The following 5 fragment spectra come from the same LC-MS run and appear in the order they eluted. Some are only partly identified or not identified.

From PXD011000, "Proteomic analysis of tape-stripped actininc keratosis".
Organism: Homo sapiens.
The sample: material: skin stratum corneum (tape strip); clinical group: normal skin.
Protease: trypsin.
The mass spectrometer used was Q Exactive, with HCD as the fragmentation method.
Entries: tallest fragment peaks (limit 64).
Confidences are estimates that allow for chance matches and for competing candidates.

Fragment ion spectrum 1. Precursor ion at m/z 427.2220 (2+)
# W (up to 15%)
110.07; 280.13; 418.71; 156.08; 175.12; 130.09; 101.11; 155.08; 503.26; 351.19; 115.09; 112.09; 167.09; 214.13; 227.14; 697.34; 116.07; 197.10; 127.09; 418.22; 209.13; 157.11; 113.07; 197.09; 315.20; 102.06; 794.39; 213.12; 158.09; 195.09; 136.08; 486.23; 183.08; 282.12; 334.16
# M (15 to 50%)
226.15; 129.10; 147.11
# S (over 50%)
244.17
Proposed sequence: RGHPGSSR (prob. 75%) / other (prob. 25%)
Labelled peaks: y1 +R = 175.12, y5 = 503.26, y7 +GH = 697.34, b2 +RG = 214.13, b3 +H = 351.19, y1-H2O = 157.11, y1-NH3 = 158.09, y5-NH3 = 486.23, b2-NH3 = 197.10, b3-NH3 = 334.16, precursor-H2O^2+ = 418.22, precursor-NH3^2+ = 418.71, immonium H = 110.07, immonium R-NH3 = 112.09

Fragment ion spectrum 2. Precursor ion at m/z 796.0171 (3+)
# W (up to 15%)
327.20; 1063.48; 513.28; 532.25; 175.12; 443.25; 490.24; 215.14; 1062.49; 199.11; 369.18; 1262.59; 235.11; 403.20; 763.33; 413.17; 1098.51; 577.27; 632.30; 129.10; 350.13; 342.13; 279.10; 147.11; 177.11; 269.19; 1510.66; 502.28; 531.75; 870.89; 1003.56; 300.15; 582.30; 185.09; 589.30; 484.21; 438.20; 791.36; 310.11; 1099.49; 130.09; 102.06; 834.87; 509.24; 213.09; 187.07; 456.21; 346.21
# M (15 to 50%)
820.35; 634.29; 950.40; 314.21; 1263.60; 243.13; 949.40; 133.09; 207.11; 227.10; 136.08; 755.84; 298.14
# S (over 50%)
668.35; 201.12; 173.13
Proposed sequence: AYDPEAASAPGSGNPC(+57.02)HEASAAQK (prob. 90%)
Monoisotopic mass: 2385.0292 Da
Bond coverage: 8 of 23
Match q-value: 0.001
Labelled peaks: y1 +K = 147.11, y3 +AQ = 346.21, y10 = 1098.51, y15 = 1510.66, y15^2+ = 755.84, y16^2+ +A = 791.36, y17^2+ +S = 834.87, b2 +AY = 235.11, b3 +D = 350.13, y1-H2O = 129.10, y1-NH3 = 130.09, a2 = 207.11, immonium E = 102.06, immonium Y = 136.08

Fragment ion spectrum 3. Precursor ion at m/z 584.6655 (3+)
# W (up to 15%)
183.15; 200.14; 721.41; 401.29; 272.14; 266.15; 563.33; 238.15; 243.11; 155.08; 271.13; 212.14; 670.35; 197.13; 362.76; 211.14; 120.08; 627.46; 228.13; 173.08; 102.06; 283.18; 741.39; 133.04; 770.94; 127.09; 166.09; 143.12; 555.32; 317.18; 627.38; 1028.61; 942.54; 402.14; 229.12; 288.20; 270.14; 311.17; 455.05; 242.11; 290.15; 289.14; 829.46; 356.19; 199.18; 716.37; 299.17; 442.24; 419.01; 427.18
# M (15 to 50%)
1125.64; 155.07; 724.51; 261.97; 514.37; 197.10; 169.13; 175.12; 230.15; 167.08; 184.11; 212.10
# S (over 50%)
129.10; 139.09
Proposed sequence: (+57.02)-GPVSTKPGSC(+57.02)PIILIR (prob. 70%) / other (prob. 30%)
Labelled peaks: y1 +R = 175.12, y2 +I = 288.20, y3 +L = 401.29, y4 +I = 514.37, y5 +I = 627.46, y6 +P = 724.51, y6^2+ = 362.76, y10 = 1125.64, y10^2+ = 563.33, y11^2+ +K = 627.38, y13^2+ +ST = 721.41, y14^2+ +V = 770.94, b2 +(+57.02)-GP = 212.10, b3 +V = 311.17, a2 = 184.11, a3 = 283.18, int PGS = 242.11, int STK-H2O = 299.17, int STK = 317.18, int PGSC(+57.02) = 402.14, immonium C(cam) = 133.04

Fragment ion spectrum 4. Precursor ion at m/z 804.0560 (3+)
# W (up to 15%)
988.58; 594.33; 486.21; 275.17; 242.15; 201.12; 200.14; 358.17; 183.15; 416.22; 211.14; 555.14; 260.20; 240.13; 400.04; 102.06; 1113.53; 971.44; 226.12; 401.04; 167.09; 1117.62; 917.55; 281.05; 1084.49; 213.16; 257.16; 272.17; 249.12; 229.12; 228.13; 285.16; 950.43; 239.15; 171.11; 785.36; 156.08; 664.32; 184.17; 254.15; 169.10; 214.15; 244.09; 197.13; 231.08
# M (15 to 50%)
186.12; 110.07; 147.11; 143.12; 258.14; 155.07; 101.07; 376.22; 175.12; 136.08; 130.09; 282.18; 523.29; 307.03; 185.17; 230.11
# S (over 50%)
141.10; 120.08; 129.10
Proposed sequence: (+57.02)-KGDTFSC(+57.02)M(+15.99)VGHEALPLAFTQK (prob. 70%) / other (prob. 30%)
Labelled peaks: y1 +K = 147.11, y2 +Q = 275.17, y3 +T = 376.22, y4 +F = 523.29, y5 +A = 594.33, y8 +LPL = 917.55, y9 +A = 988.58, y10 +E = 1117.62, b1 +(+57.02)-K = 186.12, b3 +GD = 358.17, b4^2+ +T = 230.11, y1-H2O = 129.10, y1-NH3 = 130.09, y2-H2O = 257.16, y2-NH3 = 258.14, b2-NH3 = 226.12, int ALP = 282.18, immonium Q = 101.07, immonium E = 102.06, immonium H = 110.07, immonium F = 120.08

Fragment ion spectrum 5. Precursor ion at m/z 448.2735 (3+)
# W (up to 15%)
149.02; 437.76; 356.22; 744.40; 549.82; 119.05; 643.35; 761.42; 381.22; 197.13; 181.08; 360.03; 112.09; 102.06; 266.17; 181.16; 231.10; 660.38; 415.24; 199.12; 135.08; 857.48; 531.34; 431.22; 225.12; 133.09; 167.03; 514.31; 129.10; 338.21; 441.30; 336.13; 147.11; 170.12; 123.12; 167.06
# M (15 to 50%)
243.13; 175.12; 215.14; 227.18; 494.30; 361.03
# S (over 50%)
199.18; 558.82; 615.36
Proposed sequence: ILELLTEVTRR (prob. 99%)
Monoisotopic mass: 1341.7980 Da
Bond coverage: 8 of 10
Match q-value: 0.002
Labelled peaks: y1 +R = 175.12, y4 +VTR = 531.34, y4^2+ = 266.17, y5 +E = 660.38, y6 +T = 761.42, y6^2+ = 381.22, y7^2+ +L = 437.76, y8^2+ +L = 494.30, y9^2+ +E = 558.82, y10^2+ +L = 615.36, b2 +IL = 227.18, b3 +E = 356.22, y3-NH3 = 415.24, y4-NH3 = 514.31, y5-NH3 = 643.35, y6-NH3 = 744.40, y7-NH3 = 857.48, y9-H2O^2+ = 549.82, b3-H2O = 338.21, a2 = 199.18, int LT-H2O = 197.13, int LT = 215.14, int LE-H2O = 225.12, int TE = 231.10, int LE = 243.13, immonium E = 102.06, immonium R-NH3 = 112.09